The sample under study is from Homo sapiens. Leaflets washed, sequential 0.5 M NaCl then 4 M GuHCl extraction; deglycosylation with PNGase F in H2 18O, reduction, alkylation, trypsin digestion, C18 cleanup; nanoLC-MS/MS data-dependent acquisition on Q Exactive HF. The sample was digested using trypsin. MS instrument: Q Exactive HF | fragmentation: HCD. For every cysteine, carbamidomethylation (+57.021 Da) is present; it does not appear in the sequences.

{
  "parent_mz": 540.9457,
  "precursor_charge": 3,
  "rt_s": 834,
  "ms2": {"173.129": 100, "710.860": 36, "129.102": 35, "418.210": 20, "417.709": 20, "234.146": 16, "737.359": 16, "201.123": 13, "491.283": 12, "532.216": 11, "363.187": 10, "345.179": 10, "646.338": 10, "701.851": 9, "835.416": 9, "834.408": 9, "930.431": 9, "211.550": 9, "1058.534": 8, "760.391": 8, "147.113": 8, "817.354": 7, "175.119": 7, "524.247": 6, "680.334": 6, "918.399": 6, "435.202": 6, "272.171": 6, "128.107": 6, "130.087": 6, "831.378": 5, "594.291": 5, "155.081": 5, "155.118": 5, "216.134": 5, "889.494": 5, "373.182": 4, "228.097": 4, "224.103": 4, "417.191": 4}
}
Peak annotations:
147.113: y1
234.146: y2
363.187: y3
491.283: y4
889.494: y8
646.338: y11++
710.860: y12++
760.391: y13++
201.123: b2
918.399: b8
129.102: y1-H2O
130.087: y1-NH3
216.134: y2-H2O
345.179: y3-H2O
701.851: y12-H2O++
173.129: a2
417.191: int. EMR
532.216: int. EMRD
Peptide: TVEMRDGEVIKESK
Conf.: 99%
Modifications: none
Precursor error: -2.2 ppm
Explained intensity: 63%
Cleavages seen: 9 of 13
Protein match: Glial fibrillary acidic protein (GFAP, P14136)
Protein positions: 412-425
Measured neutral mass: 1619.815 Da
Residues the ladder does not order: M4-D6, G7-E8, V9-I10